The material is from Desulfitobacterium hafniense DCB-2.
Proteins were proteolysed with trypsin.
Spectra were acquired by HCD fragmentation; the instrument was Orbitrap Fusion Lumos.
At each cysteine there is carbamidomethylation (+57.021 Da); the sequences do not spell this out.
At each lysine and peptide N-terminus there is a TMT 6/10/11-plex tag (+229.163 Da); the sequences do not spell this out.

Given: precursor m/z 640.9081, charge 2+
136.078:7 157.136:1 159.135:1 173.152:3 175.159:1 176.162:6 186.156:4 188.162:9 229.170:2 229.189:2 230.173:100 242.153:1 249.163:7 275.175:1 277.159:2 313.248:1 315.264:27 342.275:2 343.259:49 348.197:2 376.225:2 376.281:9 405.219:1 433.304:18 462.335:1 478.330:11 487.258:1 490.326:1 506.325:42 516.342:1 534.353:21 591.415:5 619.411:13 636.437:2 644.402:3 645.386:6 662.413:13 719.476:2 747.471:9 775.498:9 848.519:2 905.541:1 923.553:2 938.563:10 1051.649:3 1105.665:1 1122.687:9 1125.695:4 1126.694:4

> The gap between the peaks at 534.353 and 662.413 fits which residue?
A gap of 128.060 fits glutamine (Q), residue mass 128.059.

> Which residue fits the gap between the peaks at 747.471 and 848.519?
The spacing of 101.048 matches threonine (T), whose residue mass is 101.048.

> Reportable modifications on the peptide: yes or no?
Nope.

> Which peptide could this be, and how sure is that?
LYIQTGK
Conf.: confident, 99%
Alternatives: -

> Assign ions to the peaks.
230.17 [tag ion], 343.26 [b(1)], 506.33 [b(2)], 315.26 [a(1)], 534.35 [y(3)], 433.30 [y(2)], 619.41 [b(3)], 662.41 [y(4)], 478.33 [a(2)], 938.56 [y(6)], 747.47 [b(4)], 775.50 [y(5)], 376.28 [y(1)], 249.16 [internal-YI-28], 136.08 [immonium Y], 645.39 [y(4)-17], 591.42 [a(3)], 644.40 [y(4)-18], 848.52 [b(5)], 719.48 [a(4)], 277.16 [internal-YI], 242.15 [internal-IQ], 516.34 [y(3)-18], 905.54 [b(6)], 405.22 [internal-YIQ]

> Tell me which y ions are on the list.
y1, y2, y3, y4, y5 and y6.